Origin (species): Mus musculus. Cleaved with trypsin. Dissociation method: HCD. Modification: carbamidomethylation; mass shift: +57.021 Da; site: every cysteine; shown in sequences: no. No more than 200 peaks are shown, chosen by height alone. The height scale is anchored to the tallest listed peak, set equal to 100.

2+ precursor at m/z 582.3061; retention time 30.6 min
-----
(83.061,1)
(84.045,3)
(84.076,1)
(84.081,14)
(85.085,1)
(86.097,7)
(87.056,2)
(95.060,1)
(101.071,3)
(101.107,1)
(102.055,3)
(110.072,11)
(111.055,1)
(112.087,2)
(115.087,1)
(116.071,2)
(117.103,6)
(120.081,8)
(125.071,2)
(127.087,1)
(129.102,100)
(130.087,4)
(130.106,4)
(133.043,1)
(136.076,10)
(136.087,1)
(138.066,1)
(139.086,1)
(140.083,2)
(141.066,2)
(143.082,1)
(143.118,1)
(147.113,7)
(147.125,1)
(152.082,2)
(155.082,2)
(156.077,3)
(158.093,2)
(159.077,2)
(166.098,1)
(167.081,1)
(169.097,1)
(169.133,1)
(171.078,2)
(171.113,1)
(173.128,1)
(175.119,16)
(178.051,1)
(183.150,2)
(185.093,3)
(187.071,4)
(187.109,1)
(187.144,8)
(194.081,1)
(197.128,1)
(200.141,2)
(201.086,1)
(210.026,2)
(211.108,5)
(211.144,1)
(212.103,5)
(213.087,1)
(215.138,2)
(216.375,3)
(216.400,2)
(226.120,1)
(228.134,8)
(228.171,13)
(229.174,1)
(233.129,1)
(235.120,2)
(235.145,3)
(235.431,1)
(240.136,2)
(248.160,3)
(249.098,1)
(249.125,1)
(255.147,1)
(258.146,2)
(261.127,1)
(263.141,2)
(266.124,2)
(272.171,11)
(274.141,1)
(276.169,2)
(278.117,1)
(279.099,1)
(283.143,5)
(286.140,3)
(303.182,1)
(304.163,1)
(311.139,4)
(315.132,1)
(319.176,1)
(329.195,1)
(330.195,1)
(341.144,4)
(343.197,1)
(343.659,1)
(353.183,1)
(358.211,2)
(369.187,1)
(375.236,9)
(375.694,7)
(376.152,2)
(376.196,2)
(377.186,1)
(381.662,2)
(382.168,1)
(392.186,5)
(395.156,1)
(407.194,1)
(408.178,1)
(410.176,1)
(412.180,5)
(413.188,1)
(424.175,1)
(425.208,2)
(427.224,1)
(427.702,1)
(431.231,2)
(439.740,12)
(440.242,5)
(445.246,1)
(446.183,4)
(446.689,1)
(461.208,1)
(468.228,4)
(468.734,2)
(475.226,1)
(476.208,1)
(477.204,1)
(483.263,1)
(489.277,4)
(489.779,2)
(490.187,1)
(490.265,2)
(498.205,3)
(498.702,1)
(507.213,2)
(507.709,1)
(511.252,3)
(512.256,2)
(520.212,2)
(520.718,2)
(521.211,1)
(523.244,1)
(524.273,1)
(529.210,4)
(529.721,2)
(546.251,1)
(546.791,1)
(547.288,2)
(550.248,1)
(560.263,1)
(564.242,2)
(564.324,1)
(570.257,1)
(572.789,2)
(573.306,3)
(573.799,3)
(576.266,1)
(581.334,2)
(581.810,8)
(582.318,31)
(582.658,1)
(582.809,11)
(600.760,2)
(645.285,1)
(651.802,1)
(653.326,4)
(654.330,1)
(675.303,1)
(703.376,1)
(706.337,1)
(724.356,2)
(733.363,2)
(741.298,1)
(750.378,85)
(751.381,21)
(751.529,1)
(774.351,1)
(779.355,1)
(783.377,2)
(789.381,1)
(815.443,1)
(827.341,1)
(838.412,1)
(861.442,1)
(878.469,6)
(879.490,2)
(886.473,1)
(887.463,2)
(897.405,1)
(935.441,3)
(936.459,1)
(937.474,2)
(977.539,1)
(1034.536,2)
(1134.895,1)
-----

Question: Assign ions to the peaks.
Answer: 175.119 = y_1 +R; 276.169 = y_2 +T; 375.236 = y_3 +V; 490.265 = y_4 +D; 653.326 = y_5 +Y; 750.378 = y_6 +P; 375.694 = y_6++; 878.469 = y_7 +K; 439.740 = y_7++; 977.539 = y_8 +V; 489.277 = y_8++; 546.791 = y_9++ +D; 187.071 = b_2 +AD; 286.140 = b_3 +V; 789.381 = b_7; 158.093 = y_1-NH3; 358.211 = y_3-NH3; 861.442 = y_7-NH3; 431.231 = y_7-NH3++; 159.077 = a_2; 258.146 = a_3; 573.306 = prec-H2O++; 573.799 = prec-NH3++; 343.197 = int. DVK; 376.152 = int. PYD; 576.266 = int. PYDVT; 84.081 = imm(K-NH3); 101.107 = imm(K); 112.087 = imm(R-NH3); 136.076 = imm(Y); 85.085 = imm(K-NH3) iso1; 376.196 = y_6++ iso1; 440.242 = y_7++ iso1; 489.779 = y_8++ iso1; 654.330 = y_5 iso1; 751.381 = y_6 iso1

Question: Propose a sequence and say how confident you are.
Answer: ADVKPYDVTR
Match confidence: 0.99
Runners-up: none

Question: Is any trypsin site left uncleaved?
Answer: No site was missed.

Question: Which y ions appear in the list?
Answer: y1, y2, y3, y4, y5, y6, y7, y8 and y9.

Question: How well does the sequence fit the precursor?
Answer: Calculated m/z: 582.3064; error: -0.5 ppm.

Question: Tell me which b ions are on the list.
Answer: b2, b3 and b7.